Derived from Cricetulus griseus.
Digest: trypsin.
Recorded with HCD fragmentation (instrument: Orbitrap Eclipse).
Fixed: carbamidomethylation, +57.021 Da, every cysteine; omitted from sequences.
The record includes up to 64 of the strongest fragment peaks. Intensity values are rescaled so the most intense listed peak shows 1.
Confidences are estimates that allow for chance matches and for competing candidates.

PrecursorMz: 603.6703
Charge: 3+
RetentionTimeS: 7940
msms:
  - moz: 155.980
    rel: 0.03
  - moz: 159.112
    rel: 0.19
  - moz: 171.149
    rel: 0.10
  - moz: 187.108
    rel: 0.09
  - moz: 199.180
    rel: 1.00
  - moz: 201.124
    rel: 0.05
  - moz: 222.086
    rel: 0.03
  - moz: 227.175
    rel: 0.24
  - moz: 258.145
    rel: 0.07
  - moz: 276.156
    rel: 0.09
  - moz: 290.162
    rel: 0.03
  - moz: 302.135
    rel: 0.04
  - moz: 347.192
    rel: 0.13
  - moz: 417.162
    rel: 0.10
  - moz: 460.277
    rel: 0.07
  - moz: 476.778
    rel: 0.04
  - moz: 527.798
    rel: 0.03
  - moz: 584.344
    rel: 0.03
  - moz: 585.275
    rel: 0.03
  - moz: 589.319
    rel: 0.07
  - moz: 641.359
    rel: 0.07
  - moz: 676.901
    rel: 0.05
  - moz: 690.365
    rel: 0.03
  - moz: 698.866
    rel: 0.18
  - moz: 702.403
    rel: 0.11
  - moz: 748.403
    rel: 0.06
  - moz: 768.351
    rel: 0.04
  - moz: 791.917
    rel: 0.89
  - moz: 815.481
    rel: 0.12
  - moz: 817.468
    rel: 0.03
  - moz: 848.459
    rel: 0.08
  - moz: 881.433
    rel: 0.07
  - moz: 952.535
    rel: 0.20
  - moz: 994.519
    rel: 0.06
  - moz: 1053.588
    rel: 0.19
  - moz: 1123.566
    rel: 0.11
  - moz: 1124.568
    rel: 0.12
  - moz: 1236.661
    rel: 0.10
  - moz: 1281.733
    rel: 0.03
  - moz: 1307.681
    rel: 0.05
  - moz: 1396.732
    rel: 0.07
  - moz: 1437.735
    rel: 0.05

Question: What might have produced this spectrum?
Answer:
#1 LISVDDLTHLLEIAEK (prob. 99%)

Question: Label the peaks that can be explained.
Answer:
- y2, 276.16
- y3, 347.19
- y4, 460.28
- y5, 589.32
- y6, 702.40
- y7, 815.48
- y8, 952.54
- y8++, 476.78
- y9, 1053.59
- y11++, 641.36
- y12, 1396.73
- y12++, 698.87
- y13++, 748.40
- y14++, 791.92
- y15++, 848.46
- b2, 227.18
- b9, 994.52
- y2-H2O, 258.15
- y12-NH3++, 690.37
- a2, 199.18
- int(SV-CO), 159.11
- int(SV), 187.11
- int(IS), 201.12
- int(SVD), 302.14
- int(SVDD), 417.16